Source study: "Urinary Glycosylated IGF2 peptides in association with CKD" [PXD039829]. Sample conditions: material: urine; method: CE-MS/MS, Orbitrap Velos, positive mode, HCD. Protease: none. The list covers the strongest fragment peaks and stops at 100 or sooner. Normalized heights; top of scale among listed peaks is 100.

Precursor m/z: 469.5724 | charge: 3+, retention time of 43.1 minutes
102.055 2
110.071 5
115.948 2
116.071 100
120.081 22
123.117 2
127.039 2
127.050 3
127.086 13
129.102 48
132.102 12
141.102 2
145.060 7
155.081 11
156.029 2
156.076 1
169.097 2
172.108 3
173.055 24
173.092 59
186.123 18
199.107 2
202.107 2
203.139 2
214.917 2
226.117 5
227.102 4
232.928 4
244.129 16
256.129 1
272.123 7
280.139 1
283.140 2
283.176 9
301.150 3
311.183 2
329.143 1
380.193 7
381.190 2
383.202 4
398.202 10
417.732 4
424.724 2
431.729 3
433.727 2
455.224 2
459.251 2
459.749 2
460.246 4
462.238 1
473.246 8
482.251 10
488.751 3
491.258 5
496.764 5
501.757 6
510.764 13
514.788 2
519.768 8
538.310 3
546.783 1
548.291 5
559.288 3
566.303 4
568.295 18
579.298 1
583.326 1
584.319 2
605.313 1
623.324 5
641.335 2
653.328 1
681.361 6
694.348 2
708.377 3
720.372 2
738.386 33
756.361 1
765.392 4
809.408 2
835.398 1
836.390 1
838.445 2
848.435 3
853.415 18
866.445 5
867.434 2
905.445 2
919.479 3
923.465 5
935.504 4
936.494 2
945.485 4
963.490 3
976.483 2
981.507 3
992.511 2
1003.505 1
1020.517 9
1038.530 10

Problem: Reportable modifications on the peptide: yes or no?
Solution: Negative.

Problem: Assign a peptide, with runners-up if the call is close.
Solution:
* DGVPGKDGPRGPTGP (confidence 99%)

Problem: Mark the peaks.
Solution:
m/z 116.071: y1
m/z 145.060: a2
m/z 155.081: y2-H2O
m/z 173.055: b2
m/z 173.092: y2
m/z 186.123: internal-GK
m/z 199.107: internal-PT
m/z 244.129: a3
m/z 256.129: y3-H2O
m/z 272.123: b3
m/z 283.176: internal-PGK
m/z 301.150: internal-GKD
m/z 311.183: internal-GPR
m/z 398.202: internal-PGKD
m/z 455.224: internal-PGKDG
m/z 482.251: y10-H2O++
m/z 491.258: y10++
m/z 510.764: y11-H2O++
m/z 519.768: y11++
m/z 559.288: y12-H2O++
m/z 566.303: y6-H2O
m/z 568.295: y12++
m/z 584.319: y6
m/z 681.361: y7
m/z 720.372: y8-H2O
m/z 738.386: y8
m/z 835.398: y9-H2O
m/z 836.390: y9-NH3
m/z 853.415: y9
m/z 963.490: y10-H2O
m/z 981.507: y10
m/z 1020.517: y11-H2O
m/z 1038.530: y11

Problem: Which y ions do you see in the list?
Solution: y1, y2, y6, y7, y8, y9, y10, y11 and y12.

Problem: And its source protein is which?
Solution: Collagen alpha-1(III) chain (COL3A1, P02461), residues 752 to 766.

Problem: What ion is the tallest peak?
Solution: The ion y1 accounts for m/z 116.071: the last residue (P), charge 1+.